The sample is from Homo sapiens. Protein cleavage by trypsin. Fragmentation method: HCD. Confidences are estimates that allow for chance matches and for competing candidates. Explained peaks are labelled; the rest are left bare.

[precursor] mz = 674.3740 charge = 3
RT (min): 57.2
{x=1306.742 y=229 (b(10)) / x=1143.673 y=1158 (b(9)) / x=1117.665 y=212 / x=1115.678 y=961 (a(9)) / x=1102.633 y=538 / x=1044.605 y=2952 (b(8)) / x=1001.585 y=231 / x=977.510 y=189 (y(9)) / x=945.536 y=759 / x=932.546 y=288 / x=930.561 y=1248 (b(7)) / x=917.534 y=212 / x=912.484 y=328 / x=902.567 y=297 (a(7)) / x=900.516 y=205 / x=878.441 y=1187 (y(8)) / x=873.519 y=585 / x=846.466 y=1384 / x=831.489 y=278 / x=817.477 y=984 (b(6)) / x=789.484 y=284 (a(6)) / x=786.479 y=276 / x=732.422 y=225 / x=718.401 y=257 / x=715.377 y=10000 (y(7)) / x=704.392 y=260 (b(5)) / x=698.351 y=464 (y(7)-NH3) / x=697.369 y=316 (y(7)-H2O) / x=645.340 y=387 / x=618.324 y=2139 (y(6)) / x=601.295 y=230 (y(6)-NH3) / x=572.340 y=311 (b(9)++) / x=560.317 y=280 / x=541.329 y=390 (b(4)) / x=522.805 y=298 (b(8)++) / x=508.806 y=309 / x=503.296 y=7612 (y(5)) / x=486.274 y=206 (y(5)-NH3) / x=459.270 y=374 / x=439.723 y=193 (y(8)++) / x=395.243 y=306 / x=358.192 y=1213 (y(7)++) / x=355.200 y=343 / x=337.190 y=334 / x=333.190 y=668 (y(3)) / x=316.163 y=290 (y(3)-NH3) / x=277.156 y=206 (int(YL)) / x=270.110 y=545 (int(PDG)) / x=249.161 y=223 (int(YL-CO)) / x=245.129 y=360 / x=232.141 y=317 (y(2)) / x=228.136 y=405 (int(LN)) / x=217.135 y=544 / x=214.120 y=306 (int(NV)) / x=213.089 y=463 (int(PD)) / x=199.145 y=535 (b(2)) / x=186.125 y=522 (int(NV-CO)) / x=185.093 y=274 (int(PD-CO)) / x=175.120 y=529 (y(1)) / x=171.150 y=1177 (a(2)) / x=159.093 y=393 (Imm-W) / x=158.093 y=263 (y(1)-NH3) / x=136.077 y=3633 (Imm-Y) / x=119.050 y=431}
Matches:
  VVWRYLLNVYPDGLTGR (prob. 0.99)
Formula: C95H145N25O24
Share of listed intensity explained: 82%
Backbone bonds with an ion: 13 of 16
Order not shown by the fragments: W3-R4, G13-L14
Likely also present: PFTQSILTQVGR, 2+, precursor 673.88. Ions: 245.129 b(2), 459.270 y(4), 560.317 y(5), 873.519 y(8), 1001.585 y(9), 1102.633 y(10)